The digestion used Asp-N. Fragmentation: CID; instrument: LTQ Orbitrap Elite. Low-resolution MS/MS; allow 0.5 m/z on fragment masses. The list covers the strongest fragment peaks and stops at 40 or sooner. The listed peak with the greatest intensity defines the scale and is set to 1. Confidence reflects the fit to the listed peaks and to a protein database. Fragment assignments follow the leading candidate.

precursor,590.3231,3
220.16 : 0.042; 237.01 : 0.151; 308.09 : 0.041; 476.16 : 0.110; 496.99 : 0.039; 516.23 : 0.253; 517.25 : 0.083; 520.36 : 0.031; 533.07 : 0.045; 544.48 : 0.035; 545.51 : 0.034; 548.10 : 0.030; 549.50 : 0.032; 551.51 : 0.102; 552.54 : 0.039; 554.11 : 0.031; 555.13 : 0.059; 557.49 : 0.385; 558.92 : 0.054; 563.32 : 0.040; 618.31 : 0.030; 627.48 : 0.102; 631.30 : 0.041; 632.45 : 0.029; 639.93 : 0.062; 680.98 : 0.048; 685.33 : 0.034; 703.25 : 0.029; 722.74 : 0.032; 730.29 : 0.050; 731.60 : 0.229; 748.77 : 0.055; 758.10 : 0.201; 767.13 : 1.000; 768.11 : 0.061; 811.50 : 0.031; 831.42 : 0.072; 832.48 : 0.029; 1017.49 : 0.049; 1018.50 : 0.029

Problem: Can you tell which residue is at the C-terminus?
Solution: Lysine [K].

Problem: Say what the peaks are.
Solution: y5 at 516.23, y6 at 631.30, y7 at 730.29, y8 at 831.42, y10^2 at 544.48, y13^2 at 680.98, y14^2 at 731.60, y15^2 at 767.13, y16^3 at 557.49, b2 at 237.01, b3 at 308.09, b10^2 at 520.36, b12^2 at 627.48, y15-18^2 at 758.10, b6-18 at 563.32, b12-18^2 at 618.31, y16-18^3 or y16-17^3 at 551.51, y5 iso1 at 517.25, y8 iso1 at 832.48

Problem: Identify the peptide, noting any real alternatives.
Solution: VHATTATQKTVDGPSKK (99%)